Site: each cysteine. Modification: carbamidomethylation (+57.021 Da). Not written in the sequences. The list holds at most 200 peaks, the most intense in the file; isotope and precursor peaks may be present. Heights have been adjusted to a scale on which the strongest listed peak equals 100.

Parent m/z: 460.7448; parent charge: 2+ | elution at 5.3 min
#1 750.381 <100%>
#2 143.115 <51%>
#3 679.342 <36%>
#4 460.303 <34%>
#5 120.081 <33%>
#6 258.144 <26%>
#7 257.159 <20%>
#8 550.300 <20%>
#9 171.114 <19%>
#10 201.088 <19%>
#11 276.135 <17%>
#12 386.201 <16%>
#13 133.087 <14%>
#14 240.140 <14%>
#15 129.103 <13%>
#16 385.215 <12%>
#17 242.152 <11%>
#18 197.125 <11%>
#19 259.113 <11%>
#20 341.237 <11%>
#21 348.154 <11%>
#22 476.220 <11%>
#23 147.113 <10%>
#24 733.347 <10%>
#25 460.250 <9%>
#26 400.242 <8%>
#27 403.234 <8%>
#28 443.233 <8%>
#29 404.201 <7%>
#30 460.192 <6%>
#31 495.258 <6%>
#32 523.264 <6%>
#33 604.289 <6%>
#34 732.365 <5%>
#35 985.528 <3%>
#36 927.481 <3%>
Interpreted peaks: imm. F at 120.081 | y1-H2O at 129.103 | y1 at 147.113 | b2 at 171.114 | internal-AE at 201.088 | b3 at 242.152 | y2-NH3 at 258.144 | internal-FQ at 276.135 | y3-NH3 at 386.201 | y3 at 403.234 | internal-AEFQ at 476.220 | y4 at 550.300 | y5 at 679.342 | y6-H2O at 732.365 | y6-NH3 at 733.347 | y6 at 750.381
Best hit: GLAEFQQK (confidence 0.99)
Modified residues: none
Chemical formula: C41H65N11O13
Calculated monoisotopic mass: 919.4763 Da
Intensity explained: 59%
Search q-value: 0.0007
Species: Arabidopsis thaliana
Precursor neutral mass: 919.475 Da

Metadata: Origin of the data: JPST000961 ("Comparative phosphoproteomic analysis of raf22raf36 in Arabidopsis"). Material from Arabidopsis thaliana was analysed. Enzyme used for proteolysis: trypsin. These spectra were measured on TripleTOF 5600.